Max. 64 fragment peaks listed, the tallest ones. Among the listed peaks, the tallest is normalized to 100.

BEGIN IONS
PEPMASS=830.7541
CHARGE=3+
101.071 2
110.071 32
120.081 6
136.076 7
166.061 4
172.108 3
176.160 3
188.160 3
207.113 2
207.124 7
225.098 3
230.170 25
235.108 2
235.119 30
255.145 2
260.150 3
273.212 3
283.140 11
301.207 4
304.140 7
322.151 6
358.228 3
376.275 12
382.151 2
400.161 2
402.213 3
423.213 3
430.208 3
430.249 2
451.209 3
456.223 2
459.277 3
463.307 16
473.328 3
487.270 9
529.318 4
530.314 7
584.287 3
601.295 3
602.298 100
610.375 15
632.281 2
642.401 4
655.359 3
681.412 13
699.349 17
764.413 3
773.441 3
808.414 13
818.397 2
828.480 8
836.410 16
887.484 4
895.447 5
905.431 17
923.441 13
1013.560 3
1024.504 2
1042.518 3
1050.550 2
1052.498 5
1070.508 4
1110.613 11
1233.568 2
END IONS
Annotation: 376.275 y1 +K[+229.1629], 463.307 y2 +S, 610.375 y3 +F, 681.412 y4 +A, 828.480 y5 +F, 1013.560 y7 +GQ, 1110.613 y8 +P, 301.207 b1 +[+229.1629]-A, 358.228 b2 +G, 487.270 b3 +E, 602.298 b4 +D, 699.349 b5 +P, 836.410 b6 +H, 923.441 b7 +S, 1070.508 b8 +F, 1233.568 b9 +Y, 905.431 b14 2+, 584.287 b4-H2O, 818.397 b6-H2O, 1052.498 b8-H2O, 273.212 a1, 459.277 a3, 808.414 a6, 895.447 a7, 1042.518 a8, 207.113 int SF-CO, 207.124 int PH-CO, 225.098 int HS, 235.108 int SF, 235.119 int PH, 283.140 int PGQ, 304.140 int PHS-H2O, 322.151 int PHS, 430.208 int FPGQ, 632.281 int PHSFY, 101.071 immonium Q, 110.071 immonium H, 120.081 immonium F, 136.076 immonium Y, 230.170 cleaved tag
Interpretation: [+229.1629]-AGEDPHSFYFPGQFAFSK[+229.1629] 99%
Mass error: -0.7 ppm | Explained intensity: 86% | Cleavages seen: 16 of 17 | From protein: Retinoic acid receptor responder protein 2 (RARRES2, Q99969) | Residues: 141-158 | Protein's organism: Homo sapiens | Observed mass: 2489.240 Da | Order not shown by the fragments: G12-Q13

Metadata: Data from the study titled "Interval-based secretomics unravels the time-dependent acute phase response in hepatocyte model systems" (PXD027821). Source species: Homo sapiens. Recorded for this sample: material: secretome (cell culture supernatant). Protease: trypsin. Data acquired on Q Exactive.